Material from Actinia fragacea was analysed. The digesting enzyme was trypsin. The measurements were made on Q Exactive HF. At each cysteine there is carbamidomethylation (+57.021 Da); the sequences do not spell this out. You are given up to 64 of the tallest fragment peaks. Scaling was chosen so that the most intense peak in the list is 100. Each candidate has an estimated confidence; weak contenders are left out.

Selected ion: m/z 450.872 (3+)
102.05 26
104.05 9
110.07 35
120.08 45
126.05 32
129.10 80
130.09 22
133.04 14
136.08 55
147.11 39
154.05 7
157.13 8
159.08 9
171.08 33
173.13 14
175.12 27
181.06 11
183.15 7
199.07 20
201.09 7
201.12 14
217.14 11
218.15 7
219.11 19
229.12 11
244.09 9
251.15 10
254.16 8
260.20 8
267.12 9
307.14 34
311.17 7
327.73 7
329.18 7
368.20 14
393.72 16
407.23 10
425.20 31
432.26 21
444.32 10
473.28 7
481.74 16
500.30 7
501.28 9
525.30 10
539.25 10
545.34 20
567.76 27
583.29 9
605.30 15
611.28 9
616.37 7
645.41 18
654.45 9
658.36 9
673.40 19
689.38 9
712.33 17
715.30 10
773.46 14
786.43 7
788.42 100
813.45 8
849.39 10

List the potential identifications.
ESGDLHEYICK
Chance of being right: 99%

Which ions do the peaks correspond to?
147.11: y1 +K
307.14: y2 +C
583.29: y4 +YI
712.33: y5 +E
849.39: y6 +H
425.20: y6^2+
481.74: y7^2+ +L
539.25: y8^2+ +D
567.76: y9^2+ +G
611.28: y10^2+ +S
129.10: y1-H2O
130.09: y1-NH3
199.07: b2-H2O
102.05: a1
110.07: Imm-H
133.04: Imm-C(cam)
136.08: Imm-Y

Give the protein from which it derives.
Marginal zone B- and B1-cell-specific protein-like (LOC116292285, A0A6P8HKK5, Actinia tenebrosa), residues 157 to 167.